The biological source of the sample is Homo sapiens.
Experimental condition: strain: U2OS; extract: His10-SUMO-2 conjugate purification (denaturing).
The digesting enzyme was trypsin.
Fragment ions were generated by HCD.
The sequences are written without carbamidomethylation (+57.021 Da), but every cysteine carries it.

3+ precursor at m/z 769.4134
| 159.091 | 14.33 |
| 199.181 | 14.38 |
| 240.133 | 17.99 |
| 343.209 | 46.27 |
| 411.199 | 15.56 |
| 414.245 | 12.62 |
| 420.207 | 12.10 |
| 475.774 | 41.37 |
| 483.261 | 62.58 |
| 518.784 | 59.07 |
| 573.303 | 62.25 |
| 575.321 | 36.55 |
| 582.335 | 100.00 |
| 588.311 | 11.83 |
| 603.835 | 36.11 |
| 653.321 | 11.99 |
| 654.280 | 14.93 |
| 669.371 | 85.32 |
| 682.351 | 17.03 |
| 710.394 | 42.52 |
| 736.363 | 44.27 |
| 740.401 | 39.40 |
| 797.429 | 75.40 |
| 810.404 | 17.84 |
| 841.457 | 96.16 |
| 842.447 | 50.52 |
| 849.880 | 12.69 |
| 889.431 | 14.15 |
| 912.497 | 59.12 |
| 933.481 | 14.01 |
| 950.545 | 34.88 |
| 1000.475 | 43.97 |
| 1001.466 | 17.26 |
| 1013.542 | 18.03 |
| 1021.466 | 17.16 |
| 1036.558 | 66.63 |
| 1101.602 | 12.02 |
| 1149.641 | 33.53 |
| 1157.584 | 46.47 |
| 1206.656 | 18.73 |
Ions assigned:
582.335 → y6
841.457 → y9
669.371 → y7
797.429 → b8
1036.558 → b11
483.261 → b10++
912.497 → y10
518.784 → b11++
1157.584 → y13
343.209 → y3
710.394 → b7
740.401 → y8
575.321 → b12++
603.835 → b13++
1149.641 → b12
1206.656 → b13
1013.542 → y11
240.133 → internal PAA
414.245 → y4
Top candidate: (+43.01)-ATRAPVASPAALGSTATASPAAPAR, probability 99%
PTMs: carbamylation on the N-terminus
Calculated mass: 2305.2139 Da
Precursor error: +2.0 ppm
Taxon: Homo sapiens
Order taken from the database: A1-A7, P9-A10, P20-A21, P23-R25